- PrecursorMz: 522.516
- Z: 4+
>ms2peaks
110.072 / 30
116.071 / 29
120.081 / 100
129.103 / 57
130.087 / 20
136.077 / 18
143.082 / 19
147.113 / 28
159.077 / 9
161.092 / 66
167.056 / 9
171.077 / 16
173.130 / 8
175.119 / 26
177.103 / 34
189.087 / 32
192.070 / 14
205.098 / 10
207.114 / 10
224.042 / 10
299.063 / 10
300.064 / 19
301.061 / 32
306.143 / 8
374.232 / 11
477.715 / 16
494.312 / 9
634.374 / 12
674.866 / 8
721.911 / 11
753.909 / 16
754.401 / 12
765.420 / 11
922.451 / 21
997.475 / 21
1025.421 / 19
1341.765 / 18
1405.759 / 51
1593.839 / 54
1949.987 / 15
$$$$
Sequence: TSTGFSTGGATKEDIALM[Oxidation]RK (90%)
Theoretical neutral mass: 2086.0365 Da
Backbone bonds with an ion: 8 of 19
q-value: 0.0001
Source protein: Deoxyribose-phosphate aldolase (deoC, P39121)
Taxon: Bacillus subtilis
Annotated peaks:
* 120.081 = imm. F
* 129.103 = y1-18
* 130.087 = y1-17
* 147.113 = y1
* 159.077 = int. TG
* 161.092 = a2
* 171.077 = b2-18
* 177.103 = int. GF-28
* 189.087 = b2
* 205.098 = int. GF
* 374.232 = y6^2+
* 634.374 = y5
* 674.866 = y12^2+
* 753.909 = y14^2+
* 1405.759 = y13
* 1593.839 = y15

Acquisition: Species: Bacillus subtilis subsp. subtilis str. 168. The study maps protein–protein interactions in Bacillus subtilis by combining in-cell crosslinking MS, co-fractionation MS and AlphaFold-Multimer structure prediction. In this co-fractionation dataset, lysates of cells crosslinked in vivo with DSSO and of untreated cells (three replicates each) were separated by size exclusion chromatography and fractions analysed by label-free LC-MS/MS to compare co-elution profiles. Protein cleavage by trypsin. Instrument = Q Exactive.